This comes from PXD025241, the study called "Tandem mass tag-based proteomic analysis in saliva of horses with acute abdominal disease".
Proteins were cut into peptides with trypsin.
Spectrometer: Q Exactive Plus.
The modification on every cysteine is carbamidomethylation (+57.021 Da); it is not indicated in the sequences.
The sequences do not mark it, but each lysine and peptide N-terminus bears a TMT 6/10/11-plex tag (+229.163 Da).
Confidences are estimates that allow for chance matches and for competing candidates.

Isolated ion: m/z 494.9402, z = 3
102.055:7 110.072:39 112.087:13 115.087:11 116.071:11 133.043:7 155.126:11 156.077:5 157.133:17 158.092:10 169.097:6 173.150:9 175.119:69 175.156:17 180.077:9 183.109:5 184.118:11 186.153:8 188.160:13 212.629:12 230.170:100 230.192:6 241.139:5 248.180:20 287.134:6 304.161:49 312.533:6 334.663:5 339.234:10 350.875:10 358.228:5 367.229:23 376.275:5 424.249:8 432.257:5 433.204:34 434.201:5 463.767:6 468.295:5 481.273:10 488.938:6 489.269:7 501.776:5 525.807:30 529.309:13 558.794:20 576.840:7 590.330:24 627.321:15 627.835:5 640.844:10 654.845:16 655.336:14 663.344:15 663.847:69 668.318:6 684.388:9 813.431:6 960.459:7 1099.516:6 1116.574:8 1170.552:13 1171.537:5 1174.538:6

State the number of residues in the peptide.
Residue count: 9.

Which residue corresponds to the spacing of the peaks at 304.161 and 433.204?
Taking the difference yields 129.043, in agreement with glutamate (E), residue mass 129.043.

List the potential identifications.
  HGGPKDEER - 99%

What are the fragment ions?
102.055 is imm. E, 110.072 is imm. H, 112.087 is imm. R-NH3, 158.092 is y1-NH3, 175.119 is y1, 184.118 is b1 2+, 212.629 is b2 2+, 230.170 is cleaved tag, 241.139 is b3 2+, 287.134 is y2-NH3, 304.161 is y2, 339.234 is a1, 367.229 is b1, 424.249 is b2, 433.204 is y3, 468.295 is b5 2+, 481.273 is b3, 488.938 is parent-H2O 3+, 489.269 is parent-NH3 3+, 501.776 is y6 2+, 525.807 is b6 2+, 558.794 is y8 2+, 590.330 is b7 2+, 654.845 is b8 2+, 1116.574 is y8

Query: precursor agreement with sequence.
The calculated m/z comes out at 494.9404, for an error of -0.3 ppm.

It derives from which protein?
Superoxide dismutase [Cu-Zn] (SOD1, P00443), residues 72 to 80.

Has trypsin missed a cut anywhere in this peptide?
1: after K5.